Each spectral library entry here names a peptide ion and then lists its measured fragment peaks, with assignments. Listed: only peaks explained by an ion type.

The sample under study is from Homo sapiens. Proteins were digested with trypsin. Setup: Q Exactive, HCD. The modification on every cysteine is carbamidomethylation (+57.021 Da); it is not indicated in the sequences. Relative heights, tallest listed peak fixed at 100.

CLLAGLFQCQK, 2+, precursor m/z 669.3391
120.081 22 F immonium
129.102 13 y1-H2O+
130.086 5 y1-NH3+
133.043 13 a1+
147.113 8 y1+
242.150 6 int(LAG)
246.127 100 a2+
258.144 3 y2-NH3+
274.122 56 b2+
276.134 4 int(FQ)
289.096 8 int(QC)
387.206 31 b3+
435.200 22 y3+
515.263 4 b5+
545.249 4 y4-H2O+
546.232 6 y4-NH3+
563.259 10 y4+
710.327 22 y5+
823.413 8 y6+
880.433 42 y7+
951.470 44 y8+
1047.523 3 y9-NH3+
1064.552 36 y9+
Match probability: 99%

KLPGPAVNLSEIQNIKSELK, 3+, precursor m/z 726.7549
101.071 3 Q immonium
129.102 100 y1-H2O+
130.086 6 y1-NH3+
147.113 11 y1+
155.081 7 int(PG)
169.097 4 int(PA)
173.128 4 int(LS-CO)
201.123 4 int(LS)
214.118 6 int(VN)
224.176 6 b2-H2O+
226.119 3 int(GPA)
242.186 14 b2+
260.197 15 y2+
323.171 12 int(PGPA)
422.239 14 int(PGPAV)
458.262 4 y4-H2O+
476.271 14 y4+
536.282 7 int(PGPAVN)
536.821 5 y9++
604.366 13 y5+
644.858 7 y11++
646.360 36 y18+++
717.451 5 y6+
758.421 11 y13++
777.461 6 b8+
807.955 9 y14++
831.494 15 y7+
843.477 4 y15++
892.000 15 y16++
920.510 17 y17++
942.525 9 y8-NH3+
959.551 17 y8+
960.030 7 b18++
960.537 14 b18++ iso1
969.037 66 y18++
1025.582 4 y19++
1072.635 10 y9+
1106.617 12 b11+
1201.678 9 y10+
1288.709 17 y11+
1401.796 6 y12+
1515.836 10 y13+
Match probability: 99%

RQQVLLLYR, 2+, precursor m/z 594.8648
112.087 8 R-NH3 immonium
136.076 35 Y immonium
157.108 14 y1-H2O+
158.092 7 y1-NH3+
175.119 53 y1+
321.155 16 y2-NH3+
338.182 5 y2+
512.293 6 b4+
564.350 5 y4+
585.859 11 precursor-H2O++
586.350 100 precursor-NH3++
625.379 12 b5+
677.436 6 y5+
721.429 5 b6-NH3+
738.461 20 b6+
776.502 5 y6+
823.548 6 a7+
834.517 5 b7-NH3+
851.545 25 b7+
904.559 12 y7+
986.613 12 a8+
1014.608 19 b8+
1032.618 27 y8+
Match probability: 99%

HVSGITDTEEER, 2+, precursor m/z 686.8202
110.071 29 H immonium
175.119 5 y1+
209.139 52 a2+
237.134 44 b2+
304.161 5 y2+
306.156 1 b3-H2O+
324.167 2 b3+
381.189 2 b4+
433.203 2 y3+
466.276 2 a5+
494.272 3 b5+
663.293 12 y5+
677.814 5 precursor-H2O++
710.345 2 b7+
778.318 3 y6+
879.366 11 y7+
992.449 3 y8+
1049.472 11 y9+
1069.472 1 b10+
1118.493 4 y10-H2O+
1136.503 100 y10+
1235.573 20 y11+
Match probability: 99%

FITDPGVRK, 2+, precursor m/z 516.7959
112.087 1 R-NH3 immonium
120.081 33 F immonium
129.102 11 y1-H2O+
130.086 2 y1-NH3+
147.113 2 y1+
187.144 1 int(IT-CO)
189.087 1 int(TD-CO)
215.139 2 int(IT)
217.082 2 int(TD)
233.165 55 a2+
261.160 15 b2+
278.682 10 y5++
362.207 2 b3+
386.719 2 y7++
410.251 2 int(PGVR)
443.260 1 y8++
459.222 1 b4-H2O+
459.304 2 y4+
477.234 2 b4+
539.329 4 y5-NH3+
556.355 100 y5+
671.382 5 y6+
754.418 1 y7-H2O+
772.430 29 y7+
885.515 3 y8+
Match probability: 99%

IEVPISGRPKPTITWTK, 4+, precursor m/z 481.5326
102.055 5 E immonium
129.102 15 y1-H2O+
130.086 8 y1-NH3+
147.113 12 y1+
159.092 6 W immonium
169.133 5 int(VP-CO)
183.113 11 int(IS-H2O)
183.149 51 int(PI-CO)
197.128 6 int(VP)
201.123 38 int(IS)
211.107 3 int(EV-H2O)
211.144 13 int(PI)
215.139 46 a2+
229.118 5 int(EV)
243.134 48 b2+
248.161 15 y2+
288.134 3 int(TW)
301.162 3 int(SGR)
423.739 6 y7++
434.239 7 y3+
511.298 3 int(PISGR)
527.975 91 y14+++
535.287 7 y4+
560.998 3 y15+++
561.335 4 y15+++ iso1
642.873 6 y11++
648.372 4 y5+
677.384 10 y12-H2O++
686.388 100 y12++
733.927 6 y13-H2O++
734.425 6 y13-NH3++
742.931 55 y13++
749.417 3 y6+
782.452 6 y14-H2O++
791.458 60 y14++
846.470 7 y7+
1071.616 4 y9+
Match probability: 99%